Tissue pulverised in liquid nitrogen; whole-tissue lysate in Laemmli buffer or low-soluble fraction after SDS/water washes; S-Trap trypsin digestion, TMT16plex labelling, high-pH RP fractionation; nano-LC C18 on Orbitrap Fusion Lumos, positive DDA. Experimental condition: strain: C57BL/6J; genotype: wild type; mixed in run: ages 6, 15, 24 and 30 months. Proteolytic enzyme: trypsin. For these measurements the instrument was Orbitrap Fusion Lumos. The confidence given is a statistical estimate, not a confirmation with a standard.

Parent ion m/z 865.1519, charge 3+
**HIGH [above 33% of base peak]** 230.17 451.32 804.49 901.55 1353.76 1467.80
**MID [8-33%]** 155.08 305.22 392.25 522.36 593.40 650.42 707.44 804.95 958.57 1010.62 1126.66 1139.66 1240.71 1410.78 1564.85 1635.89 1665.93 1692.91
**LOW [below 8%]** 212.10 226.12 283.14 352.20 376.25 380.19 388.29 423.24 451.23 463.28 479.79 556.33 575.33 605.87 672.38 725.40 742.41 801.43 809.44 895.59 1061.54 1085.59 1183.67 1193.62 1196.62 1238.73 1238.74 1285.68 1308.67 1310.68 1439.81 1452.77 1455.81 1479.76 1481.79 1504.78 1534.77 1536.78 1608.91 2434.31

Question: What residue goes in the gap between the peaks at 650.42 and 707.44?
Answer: The spacing of 57.02 matches glycine (G), whose residue mass is 57.02.

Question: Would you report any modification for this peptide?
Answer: Reportable modification: yes; a TMTpro tag on the N-terminus, a TMTpro tag on K3 and a TMTpro tag on K19.

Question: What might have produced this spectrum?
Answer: [TMTpro]-SAK[TMTpro]DEVDGGPAGPPGGAAK[TMTpro]
Posterior probability: 99%

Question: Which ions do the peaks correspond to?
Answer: [(451.32, "y1 +K[TMTpro]"), (522.36, "y2 +A"), (593.40, "y3 +A"), (650.42, "y4 +G"), (707.44, "y5 +G"), (804.49, "y6 +P"), (901.55, "y7 +P"), (958.57, "y8 +G"), (479.79, "y8++"), (1126.66, "y10 +PA"), (1240.71, "y12 +GG"), (392.25, "b1 +[TMTpro]-S"), (463.28, "b2 +A"), (895.59, "b3 +K[TMTpro]"), (1010.62, "b4 +D"), (1139.66, "b5 +E"), (1238.73, "b6 +V"), (1353.76, "b7 +D"), (1410.78, "b8 +G"), (1467.80, "b9 +G"), (1564.85, "b10 +P"), (1635.89, "b11 +A"), (1692.91, "b12 +G"), (725.40, "b9-H2O++"), (809.44, "b11-H2O++"), (1439.81, "a9"), (155.08, "internal GP"), (212.10, "internal GGP"), (226.12, "internal GPA"), (283.14, "internal GGPA"), (380.19, "internal PPGGA"), (451.23, "internal PPGGAA"), (305.22, "intact tag")]

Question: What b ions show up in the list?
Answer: b1, b2, b3, b4, b5, b6, b7, b8, b9, b10, b11 and b12.

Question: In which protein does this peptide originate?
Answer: Cell cycle control protein 50A (Tmem30a, Q8VEK0), residues 6 to 24.

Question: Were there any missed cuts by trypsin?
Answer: missed=1; after K3.

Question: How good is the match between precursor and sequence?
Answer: The theoretical m/z is 865.1516, which gives an error of +0.4 ppm.